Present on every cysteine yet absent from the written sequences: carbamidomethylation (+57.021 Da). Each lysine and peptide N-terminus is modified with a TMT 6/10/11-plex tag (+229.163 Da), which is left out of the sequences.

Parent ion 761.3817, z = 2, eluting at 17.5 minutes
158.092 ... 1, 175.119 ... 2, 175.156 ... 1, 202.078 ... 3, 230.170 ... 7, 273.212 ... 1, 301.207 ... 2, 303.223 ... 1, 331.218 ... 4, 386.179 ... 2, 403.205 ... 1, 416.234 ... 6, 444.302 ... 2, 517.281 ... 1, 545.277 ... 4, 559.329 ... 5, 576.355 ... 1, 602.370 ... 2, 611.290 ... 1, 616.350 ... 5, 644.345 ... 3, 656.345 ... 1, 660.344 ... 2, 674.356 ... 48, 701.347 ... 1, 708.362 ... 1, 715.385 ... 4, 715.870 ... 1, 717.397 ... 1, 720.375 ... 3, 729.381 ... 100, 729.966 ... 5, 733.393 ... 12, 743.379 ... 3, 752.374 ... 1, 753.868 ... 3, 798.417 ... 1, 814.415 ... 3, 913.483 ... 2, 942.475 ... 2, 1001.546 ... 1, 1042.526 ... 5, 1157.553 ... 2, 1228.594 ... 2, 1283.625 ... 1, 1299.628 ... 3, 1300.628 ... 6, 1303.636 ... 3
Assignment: ADEVAM[Oxidation]GSIGGGGR - strong, 90%
Elemental formula: C58[13C]4H105N18[15N]O23S
Monoisotopic mass: 1520.7456 Da
Bonds covered: 8 of 13
Protein: Histidine--tRNA ligase (hisS, A0AAD0YTZ6)
Location: 307-320
Order not fixed by the main ion series: G7-I9
Fragment ions:
158.092 y1-NH3
175.119 y1
230.170 intact tag
273.212 a1
301.207 b1
386.179 y5-NH3
403.205 y5
416.234 b2
517.281 a3
545.277 b3
616.350 a4
644.345 b4
660.344 y8
715.385 b5
729.381 precursor-CH4SO++
743.379 y9-CH4SO
752.374 precursor-H2O++
798.417 b6-CH4SO
814.415 y10-CH4SO
913.483 y11-CH4SO
942.475 b8-CH4SO
1042.526 y12-CH4SO
1157.553 y13-CH4SO

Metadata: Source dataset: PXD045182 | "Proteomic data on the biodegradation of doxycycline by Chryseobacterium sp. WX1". Sampled organism(s): Chryseobacterium sp. P567. Conditions of this sample: strain: WX1; material: cells; time: 24 h; medium: doxycycline degradation medium. Protease for the digest: trypsin. Data were collected with HCD fragmentation on Orbitrap Exploris 480.